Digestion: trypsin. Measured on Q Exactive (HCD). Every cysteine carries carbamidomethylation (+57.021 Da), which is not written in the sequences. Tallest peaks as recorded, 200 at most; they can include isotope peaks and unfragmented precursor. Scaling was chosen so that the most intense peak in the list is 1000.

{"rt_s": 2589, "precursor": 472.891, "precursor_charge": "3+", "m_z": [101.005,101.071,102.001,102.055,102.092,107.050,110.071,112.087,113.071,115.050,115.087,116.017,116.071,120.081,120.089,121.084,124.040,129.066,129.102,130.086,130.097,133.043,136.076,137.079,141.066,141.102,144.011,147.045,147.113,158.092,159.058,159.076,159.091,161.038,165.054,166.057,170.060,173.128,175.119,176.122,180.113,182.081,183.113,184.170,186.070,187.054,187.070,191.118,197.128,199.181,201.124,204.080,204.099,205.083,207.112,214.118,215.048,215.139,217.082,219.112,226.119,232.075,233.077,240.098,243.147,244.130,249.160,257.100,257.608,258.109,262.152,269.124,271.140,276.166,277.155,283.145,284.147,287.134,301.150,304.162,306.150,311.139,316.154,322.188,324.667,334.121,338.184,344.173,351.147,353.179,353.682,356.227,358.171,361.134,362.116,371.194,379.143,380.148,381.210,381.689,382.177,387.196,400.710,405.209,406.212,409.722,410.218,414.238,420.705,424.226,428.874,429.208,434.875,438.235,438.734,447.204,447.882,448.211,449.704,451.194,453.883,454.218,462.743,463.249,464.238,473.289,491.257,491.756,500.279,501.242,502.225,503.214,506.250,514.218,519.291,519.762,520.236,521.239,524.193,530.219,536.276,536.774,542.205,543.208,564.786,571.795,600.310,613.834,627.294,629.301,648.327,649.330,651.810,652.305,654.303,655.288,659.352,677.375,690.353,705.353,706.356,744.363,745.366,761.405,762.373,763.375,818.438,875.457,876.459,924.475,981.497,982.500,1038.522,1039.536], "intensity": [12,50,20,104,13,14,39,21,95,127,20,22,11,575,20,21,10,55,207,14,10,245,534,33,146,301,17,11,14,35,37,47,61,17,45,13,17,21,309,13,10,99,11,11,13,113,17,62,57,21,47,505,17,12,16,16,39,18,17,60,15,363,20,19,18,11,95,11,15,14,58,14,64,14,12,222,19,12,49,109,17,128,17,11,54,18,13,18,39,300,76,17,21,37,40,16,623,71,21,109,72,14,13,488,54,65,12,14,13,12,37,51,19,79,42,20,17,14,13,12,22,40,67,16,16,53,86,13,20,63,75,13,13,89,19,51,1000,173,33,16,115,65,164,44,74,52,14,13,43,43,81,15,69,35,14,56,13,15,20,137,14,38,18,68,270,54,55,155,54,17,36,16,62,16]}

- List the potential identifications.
  CAFYLK(gg)DTER
Confidence in the match: confident

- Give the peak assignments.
  imm. E (102.055); imm. R-NH3 (112.087); imm. F (120.081); imm. F iso1 (121.084); a1 (133.043); imm. Y (136.076); imm. Y iso1 (137.079); y1-NH3 (158.092); y1 (175.119); y1 iso1 (176.122); AF-CO internal (191.118); a2 (204.080); a2 iso1 (205.083); DT internal (217.082); AF internal (219.112); b2 (232.075); b2 iso1 (233.077); YL-CO internal (249.160); YL internal (277.155); FY-CO internal (283.145); FY-CO internal iso1 (284.147); y2-NH3 (287.134); y2 (304.162); FY internal (311.139); a3 (351.147); LK(gg) internal (356.227); K(gg)D internal (358.171); b3-H2O (361.134); b3 (379.143); b3 iso1 (380.148); y5^2 (381.689); AFY internal (382.177); y3-H2O (387.196); y3 (405.209); y3 iso1 (406.212); FYL internal (424.226); y6^2 (438.235); y6^2 iso1 (438.734); y4-H2O (502.225); y4-NH3 (503.214); YLK(gg) internal (519.291); y7^2 (519.762); y4 (520.236); y4 iso1 (521.239); b4-H2O (524.193); b4 (542.205); b4 iso1 (543.208); a5 (627.294); b5 (655.288); y5-H2O (744.363); y5-H2O iso1 (745.366); y5 (762.373); y5 iso1 (763.375); y6 (875.457); y6 iso1 (876.459); y7 (1038.522)

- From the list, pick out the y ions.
  y1, y2, y3, y4, y5, y6 and y7.